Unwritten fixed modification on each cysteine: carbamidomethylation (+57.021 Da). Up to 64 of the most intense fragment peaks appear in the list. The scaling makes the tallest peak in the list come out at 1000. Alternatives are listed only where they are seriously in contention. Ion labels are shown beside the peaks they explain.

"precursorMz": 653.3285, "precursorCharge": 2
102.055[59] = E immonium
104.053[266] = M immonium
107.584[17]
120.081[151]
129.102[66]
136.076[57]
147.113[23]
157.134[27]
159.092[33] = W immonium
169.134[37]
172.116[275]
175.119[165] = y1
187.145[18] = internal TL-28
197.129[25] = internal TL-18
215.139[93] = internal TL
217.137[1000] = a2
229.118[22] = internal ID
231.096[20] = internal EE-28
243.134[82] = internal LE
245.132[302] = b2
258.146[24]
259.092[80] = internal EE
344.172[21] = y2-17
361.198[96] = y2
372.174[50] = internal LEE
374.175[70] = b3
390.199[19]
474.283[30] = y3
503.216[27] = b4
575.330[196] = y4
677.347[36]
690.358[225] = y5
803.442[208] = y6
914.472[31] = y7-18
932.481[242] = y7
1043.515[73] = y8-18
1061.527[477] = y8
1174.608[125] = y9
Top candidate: MLEEIDTLWR
Assignment confidence: almost certain
Other possibilities: none close
Molecular formula: C58H92N14O18S; Calculated mass: 1304.6435 Da; Mass error: -0.8 ppm; Matched intensity: 85%; Backbone bonds with an ion: 9 of 9; Residues whose order the peaks leave open: none

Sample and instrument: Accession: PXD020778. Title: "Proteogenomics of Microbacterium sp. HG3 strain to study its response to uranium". Organism(s): Microbacterium sp. Sample details: strain: HG3. The protease here was trypsin. Instrument = Q Exactive HF.